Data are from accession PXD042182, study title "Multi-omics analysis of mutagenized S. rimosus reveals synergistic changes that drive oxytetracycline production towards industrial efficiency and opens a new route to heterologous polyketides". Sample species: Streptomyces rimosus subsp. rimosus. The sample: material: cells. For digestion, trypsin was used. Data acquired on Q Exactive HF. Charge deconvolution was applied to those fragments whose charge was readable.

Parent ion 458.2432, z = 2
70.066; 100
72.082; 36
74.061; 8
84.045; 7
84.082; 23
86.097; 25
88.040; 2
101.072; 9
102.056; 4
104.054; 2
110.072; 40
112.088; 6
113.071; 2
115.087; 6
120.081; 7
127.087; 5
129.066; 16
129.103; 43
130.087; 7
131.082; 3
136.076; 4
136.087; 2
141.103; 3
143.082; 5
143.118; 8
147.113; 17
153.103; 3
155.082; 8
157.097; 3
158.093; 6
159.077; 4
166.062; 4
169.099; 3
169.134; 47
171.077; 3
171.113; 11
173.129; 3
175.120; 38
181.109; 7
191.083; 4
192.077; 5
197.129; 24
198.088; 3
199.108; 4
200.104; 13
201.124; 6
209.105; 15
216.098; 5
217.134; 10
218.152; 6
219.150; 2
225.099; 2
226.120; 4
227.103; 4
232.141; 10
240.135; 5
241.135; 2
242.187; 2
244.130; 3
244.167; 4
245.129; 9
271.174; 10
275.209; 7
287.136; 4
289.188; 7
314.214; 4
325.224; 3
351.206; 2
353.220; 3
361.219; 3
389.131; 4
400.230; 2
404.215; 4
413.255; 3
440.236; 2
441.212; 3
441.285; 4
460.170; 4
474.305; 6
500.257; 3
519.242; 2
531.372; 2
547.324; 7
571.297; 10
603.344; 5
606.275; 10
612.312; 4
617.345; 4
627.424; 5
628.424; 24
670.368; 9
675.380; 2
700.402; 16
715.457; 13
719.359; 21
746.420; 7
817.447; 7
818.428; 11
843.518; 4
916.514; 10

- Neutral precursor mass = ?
  From (m/z − 1.00728) × 2 we get 914.472 Da.

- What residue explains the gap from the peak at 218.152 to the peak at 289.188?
  The peaks are 71.036 apart, matching alanine (A) with residue mass 71.037.

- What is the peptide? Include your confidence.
  PVISDDAAK
Match probability: 99%

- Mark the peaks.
  y1 (147.113), y2 (218.152), y3 (289.188), y4 (404.215), y5 (519.242), y6 (606.275), y7 (719.359), y8 (818.428), b2 (197.129), y1-H2O (129.103), y1-NH3 (130.087), y2-NH3 (201.124), a2 (169.134), internal-SDDA (389.131), immonium P (70.066), immonium V (72.082), immonium K-NH3 (84.082), immonium L/I (86.097), immonium D (88.040)

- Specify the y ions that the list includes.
  y1, y2, y3, y4, y5, y6, y7 and y8.

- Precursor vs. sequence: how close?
  The deviation from the calculated m/z of 458.2427 is +1.0 ppm.

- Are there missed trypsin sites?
  Zero.

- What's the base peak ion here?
  That peak, m/z 70.066, is immonium P: the immonium ion of proline.